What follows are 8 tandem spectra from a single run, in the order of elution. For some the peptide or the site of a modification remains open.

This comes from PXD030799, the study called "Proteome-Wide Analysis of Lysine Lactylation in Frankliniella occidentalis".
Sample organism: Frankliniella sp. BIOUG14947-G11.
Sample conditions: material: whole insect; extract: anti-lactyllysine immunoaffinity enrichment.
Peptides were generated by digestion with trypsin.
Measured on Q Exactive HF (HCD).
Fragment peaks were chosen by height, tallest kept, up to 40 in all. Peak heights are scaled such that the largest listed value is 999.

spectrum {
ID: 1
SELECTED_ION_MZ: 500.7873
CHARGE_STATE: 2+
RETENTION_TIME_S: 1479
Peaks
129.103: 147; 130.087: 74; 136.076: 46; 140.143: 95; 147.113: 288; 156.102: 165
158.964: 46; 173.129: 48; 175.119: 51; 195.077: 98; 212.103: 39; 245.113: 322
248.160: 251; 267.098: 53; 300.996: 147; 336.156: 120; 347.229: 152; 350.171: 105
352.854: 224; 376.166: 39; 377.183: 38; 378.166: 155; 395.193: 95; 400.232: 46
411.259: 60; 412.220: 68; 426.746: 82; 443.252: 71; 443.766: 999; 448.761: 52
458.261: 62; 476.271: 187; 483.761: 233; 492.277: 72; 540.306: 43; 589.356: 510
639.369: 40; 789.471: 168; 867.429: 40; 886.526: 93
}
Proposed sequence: NPK(lac)IEVTK
Probability: 90%
Alternatives: none
Mass error: -0.0 ppm | Matched intensity: 63%
Fragment annotation:
mz,ion
147.113,y1
248.160,y2
347.229,y3
476.271,y4
589.356,y5
789.471,y6
886.526,y7
443.766,y7²⁺
212.103,b2
412.220,b3
129.103,y1-H2O
130.087,y1-NH3
458.261,y4-H2O
195.077,b2-NH3
395.193,b3-NH3
492.277,prec-NH3²⁺
411.259,internal-PK(lac)I
443.252,internal-K(lac)IE
540.306,internal-PK(lac)IE
639.369,internal-PK(lac)IEV

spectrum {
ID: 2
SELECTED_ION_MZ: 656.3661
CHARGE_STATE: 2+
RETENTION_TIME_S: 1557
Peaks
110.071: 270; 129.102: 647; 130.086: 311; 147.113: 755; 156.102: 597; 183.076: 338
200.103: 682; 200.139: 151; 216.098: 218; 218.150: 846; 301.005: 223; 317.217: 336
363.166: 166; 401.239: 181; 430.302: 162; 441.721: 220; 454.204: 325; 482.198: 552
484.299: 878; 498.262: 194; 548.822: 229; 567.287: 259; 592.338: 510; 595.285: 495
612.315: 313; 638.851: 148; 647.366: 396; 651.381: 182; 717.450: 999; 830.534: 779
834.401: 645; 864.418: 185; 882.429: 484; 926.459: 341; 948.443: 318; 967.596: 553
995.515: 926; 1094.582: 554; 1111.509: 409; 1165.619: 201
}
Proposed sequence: GASEHISK(lac)LVAK
Probability: 90%
Alternatives: none
Mass error: -1.3 ppm | Matched intensity: 74%
Fragment annotation:
mz,ion
147.113,y1
218.150,y2
317.217,y3
430.302,y4
717.450,y6
830.534,y7
967.596,y8
484.299,y8²⁺
548.822,y9²⁺
592.338,y10²⁺
216.098,b3
482.198,b5
595.285,b6
882.429,b8
441.721,b8²⁺
995.515,b9
498.262,b9²⁺
1094.582,b10
1165.619,b11
129.102,y1-H2O
130.086,y1-NH3
200.139,y2-H2O
864.418,b8-H2O
454.204,a5
567.287,a6
647.366,prec-H2O²⁺
401.239,internal-ISK(lac)
110.071,H immonium

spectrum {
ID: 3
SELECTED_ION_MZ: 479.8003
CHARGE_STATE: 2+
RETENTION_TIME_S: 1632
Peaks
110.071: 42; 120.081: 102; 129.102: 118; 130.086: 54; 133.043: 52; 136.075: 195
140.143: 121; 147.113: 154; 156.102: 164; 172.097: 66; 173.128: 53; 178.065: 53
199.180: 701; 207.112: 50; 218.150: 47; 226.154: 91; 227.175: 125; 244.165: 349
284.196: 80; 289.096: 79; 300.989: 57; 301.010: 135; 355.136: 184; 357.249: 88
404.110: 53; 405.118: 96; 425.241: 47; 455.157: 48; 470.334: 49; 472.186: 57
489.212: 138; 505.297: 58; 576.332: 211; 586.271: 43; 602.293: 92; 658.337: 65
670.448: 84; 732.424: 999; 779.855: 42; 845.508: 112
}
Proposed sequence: IIGVASK(lac)AK
Probability: 90%
Alternatives: none
Mass error: +0.2 ppm | Matched intensity: 50%
Fragment annotation:
mz,ion
147.113,y1
218.150,y2
505.297,y4
576.332,y5
732.424,y7
845.508,y8
227.175,b2
284.196,b3
129.102,y1-H2O
130.086,y1-NH3
199.180,a2

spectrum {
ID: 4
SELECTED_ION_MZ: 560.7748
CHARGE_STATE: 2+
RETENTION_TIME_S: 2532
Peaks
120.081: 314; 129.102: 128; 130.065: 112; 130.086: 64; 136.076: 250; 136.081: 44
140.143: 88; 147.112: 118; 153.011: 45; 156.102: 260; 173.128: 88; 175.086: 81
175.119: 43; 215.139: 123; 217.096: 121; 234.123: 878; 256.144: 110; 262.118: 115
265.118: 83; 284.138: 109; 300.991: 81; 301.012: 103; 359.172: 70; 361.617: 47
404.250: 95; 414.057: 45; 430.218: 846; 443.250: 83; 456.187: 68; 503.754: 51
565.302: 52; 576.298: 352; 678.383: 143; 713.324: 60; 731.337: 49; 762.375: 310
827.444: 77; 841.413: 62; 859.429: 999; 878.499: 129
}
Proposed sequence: NFPWGDGK(lac)K
Probability: 90%
Alternatives: none
Mass error: +0.1 ppm | Matched intensity: 69%
Fragment annotation:
mz,ion
147.112,y1
404.250,y3
576.298,y5
762.375,y6
859.429,y7
430.218,y7²⁺
503.754,y8²⁺
262.118,b2
359.172,b3
129.102,y1-H2O
130.086,y1-NH3
841.413,y7-H2O
234.123,a2
256.144,internal-PW-CO
284.138,internal-PW
456.187,internal-PWGD
713.324,internal-PWGDGK(lac)
120.081,F immonium

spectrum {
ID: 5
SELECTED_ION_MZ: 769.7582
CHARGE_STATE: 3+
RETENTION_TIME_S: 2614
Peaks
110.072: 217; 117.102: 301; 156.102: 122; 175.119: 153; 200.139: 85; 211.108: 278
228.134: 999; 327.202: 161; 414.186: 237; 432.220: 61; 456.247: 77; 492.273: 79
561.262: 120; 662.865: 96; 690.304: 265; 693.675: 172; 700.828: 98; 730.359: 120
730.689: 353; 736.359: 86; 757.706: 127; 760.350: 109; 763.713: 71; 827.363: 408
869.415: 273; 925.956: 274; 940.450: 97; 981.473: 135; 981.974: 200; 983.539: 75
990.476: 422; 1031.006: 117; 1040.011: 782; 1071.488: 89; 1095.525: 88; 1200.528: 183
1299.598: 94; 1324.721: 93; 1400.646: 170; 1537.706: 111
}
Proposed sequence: HPIK(lac)HQGLPQEVLNENLLR
Probability: 30%
Alternatives: none
Fragment annotation:
mz,ion
175.119,y1
1324.721,y11
662.865,y11²⁺
983.539,b8
492.273,b8²⁺
110.072,H immonium

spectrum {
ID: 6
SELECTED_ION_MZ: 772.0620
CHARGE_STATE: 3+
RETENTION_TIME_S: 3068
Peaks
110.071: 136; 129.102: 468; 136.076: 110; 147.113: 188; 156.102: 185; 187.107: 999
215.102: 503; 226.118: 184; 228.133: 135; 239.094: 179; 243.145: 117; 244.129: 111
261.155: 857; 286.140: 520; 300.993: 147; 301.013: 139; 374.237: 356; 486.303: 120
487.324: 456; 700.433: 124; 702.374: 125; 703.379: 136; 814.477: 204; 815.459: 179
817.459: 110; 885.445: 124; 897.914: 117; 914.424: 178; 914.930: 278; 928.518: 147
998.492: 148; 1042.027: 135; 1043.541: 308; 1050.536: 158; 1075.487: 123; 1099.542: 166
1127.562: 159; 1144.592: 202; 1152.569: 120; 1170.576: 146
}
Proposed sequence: DVAIFHK(lac)DTATDNNNVLINK
Probability: 90%
Alternatives: none
Mass error: +1.8 ppm | Matched intensity: 79%
Fragment annotation:
mz,ion
147.113,y1
261.155,y2
374.237,y3
487.324,y4
700.433,y6
814.477,y7
928.518,y8
1043.541,y9
1144.592,y10
1050.536,y18²⁺
215.102,b2
286.140,b3
998.492,b8
1099.542,b9
1170.576,b10
914.424,b16²⁺
129.102,y1-H2O
243.145,y2-H2O
244.129,y2-NH3
1127.562,y10-NH3
1042.027,y18-NH3²⁺
1152.569,b10-H2O
187.107,a2
228.133,internal-IN
110.071,H immonium
914.930,b16²⁺ iso1

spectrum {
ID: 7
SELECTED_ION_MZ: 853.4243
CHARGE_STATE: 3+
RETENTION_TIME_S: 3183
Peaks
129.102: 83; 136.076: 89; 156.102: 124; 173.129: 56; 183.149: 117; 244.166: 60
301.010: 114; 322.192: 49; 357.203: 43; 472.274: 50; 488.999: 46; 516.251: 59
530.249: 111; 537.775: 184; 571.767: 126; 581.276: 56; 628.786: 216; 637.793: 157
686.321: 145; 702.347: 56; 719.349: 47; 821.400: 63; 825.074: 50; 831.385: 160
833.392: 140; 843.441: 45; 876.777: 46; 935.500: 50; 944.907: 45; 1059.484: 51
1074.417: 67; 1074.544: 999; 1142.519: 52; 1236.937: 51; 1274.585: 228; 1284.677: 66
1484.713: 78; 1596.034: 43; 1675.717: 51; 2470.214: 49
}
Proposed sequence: K(lac)SFFHNPETNPLPGVGYEVEPK
Probability: 35%
Alternatives: none
Fragment annotation:
mz,ion
244.166,y2
472.274,y4
821.400,y7
1074.544,y10
537.775,y10²⁺
1284.677,y12
719.349,b5
833.392,b6
1059.484,b8
530.249,b8²⁺
1274.585,b10
637.793,b10²⁺
686.321,b11²⁺
1484.713,b12
129.102,y1-H2O
1142.519,b9-H2O
571.767,b9-H2O²⁺
628.786,b10-H2O²⁺
173.129,a1
136.076,Y immonium

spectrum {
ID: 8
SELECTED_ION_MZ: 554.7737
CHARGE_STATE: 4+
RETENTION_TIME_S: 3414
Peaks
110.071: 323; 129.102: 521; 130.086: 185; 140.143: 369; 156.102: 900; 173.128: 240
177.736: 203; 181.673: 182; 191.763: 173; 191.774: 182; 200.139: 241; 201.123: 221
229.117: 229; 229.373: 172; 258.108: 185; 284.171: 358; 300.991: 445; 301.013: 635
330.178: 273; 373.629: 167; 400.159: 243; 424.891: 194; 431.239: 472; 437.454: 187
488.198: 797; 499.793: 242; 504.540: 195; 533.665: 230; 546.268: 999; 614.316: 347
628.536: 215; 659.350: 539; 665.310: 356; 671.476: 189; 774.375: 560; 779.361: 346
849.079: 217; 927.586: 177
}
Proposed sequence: K(lac)GDDLDDLKQELDIDFHK
Probability: 35%
Alternatives: none
Fragment annotation:
mz,ion
284.171,y2
431.239,y3
546.268,y4
659.350,y5
330.178,y5²⁺
774.375,y6
424.891,y10³⁺
488.198,b4
665.310,b11²⁺
779.361,b13²⁺
129.102,y1-H2O
130.086,y1-NH3
173.128,a1
201.123,internal-DL-CO
229.117,internal-DL
258.108,internal-QE
400.159,internal-DFH
110.071,H immonium